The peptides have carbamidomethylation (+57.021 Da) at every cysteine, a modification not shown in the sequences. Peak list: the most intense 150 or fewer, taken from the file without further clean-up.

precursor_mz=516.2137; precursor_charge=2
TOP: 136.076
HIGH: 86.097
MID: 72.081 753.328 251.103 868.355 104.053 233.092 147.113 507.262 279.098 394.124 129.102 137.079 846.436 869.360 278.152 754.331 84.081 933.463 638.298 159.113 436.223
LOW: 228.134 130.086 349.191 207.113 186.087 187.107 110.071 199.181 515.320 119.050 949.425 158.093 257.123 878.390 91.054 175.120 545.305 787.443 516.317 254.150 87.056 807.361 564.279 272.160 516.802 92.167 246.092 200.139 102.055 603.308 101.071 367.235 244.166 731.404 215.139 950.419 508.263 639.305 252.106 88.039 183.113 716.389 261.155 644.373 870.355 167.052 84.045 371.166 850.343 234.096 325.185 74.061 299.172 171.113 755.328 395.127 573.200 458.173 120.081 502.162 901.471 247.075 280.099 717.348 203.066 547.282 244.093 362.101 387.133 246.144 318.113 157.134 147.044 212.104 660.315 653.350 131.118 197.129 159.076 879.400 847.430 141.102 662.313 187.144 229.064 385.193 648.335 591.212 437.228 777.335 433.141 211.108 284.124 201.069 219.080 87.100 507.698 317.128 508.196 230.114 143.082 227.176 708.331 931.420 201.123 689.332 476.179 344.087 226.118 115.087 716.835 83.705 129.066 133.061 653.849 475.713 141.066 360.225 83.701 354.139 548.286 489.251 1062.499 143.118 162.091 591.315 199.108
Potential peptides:
1. YDDMASAMK, probability 99%
Modifications: none
Molecular formula: C42H66N10O16S2
Calculated monoisotopic mass: 1030.4100 Da
Error: +2.8 ppm
Bond coverage: 8 of 8
Protein match: 14-3-3 protein eta (Ywhah, P68510)
Species: Mus musculus
Observed mass: 1030.413 Da
Order taken from the database: none
Ion assignments:
| m/z | ion |
|---|---|
| 136.076 | immonium Y |
| 753.328 | y7 |
| 251.103 | a2 |
| 868.355 | y8 |
| 104.053 | immonium M |
| 147.113 | y1 |
| 507.262 | y5 |
| 279.098 | b2 |
| 394.124 | b3 |
| 129.102 | y1-H2O |
| 137.079 | immonium Y M+1 |
| 869.360 | y8 M+1 |
| 278.152 | y2 |
| 754.331 | y7 M+1 |
| 84.081 | immonium K-NH3 |
| 638.298 | y6 |
| 436.223 | y4 |
| 130.086 | y1-NH3 |
| 349.191 | y3 |
| 508.263 | y5 M+1 |
| 639.305 | y6 M+1 |
| 252.106 | a2 M+1 |
| 88.039 | immonium D |
| 850.343 | y8-H2O |
| 755.328 | y7 M+2 |
| 395.127 | b3 M+1 |
| 247.075 | int(DM) |
| 280.099 | b2 M+1 |
| 362.101 | int(DDM) |
| 318.113 | int(DMA) |
| 212.104 | int(ASA-H2O) |
| 159.076 | int(AS) |
| 437.228 | y4 M+1 |
| 433.141 | int(DDMA) |
| 219.080 | int(DM-CO) |
| 507.698 | precursor-NH3(2+) |
| 508.196 | precursor-NH3(2+) M+1 |
| 230.114 | int(ASA) |
| 141.066 | int(AS-H2O) |
| 489.251 | y5-H2O |
Further peaks fit a co-eluting peptide: INAANIATDDERDK, 3+, precursor 515.92. Ions: b2 228.134, b3 299.172, y4 547.282, y5 662.313, y6 777.335, y7 878.390, y8 949.425

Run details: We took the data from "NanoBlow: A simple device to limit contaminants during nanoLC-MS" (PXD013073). Sample: Mus musculus. The digestion used trypsin. Spectra were acquired by HCD fragmentation; the instrument was Q Exactive.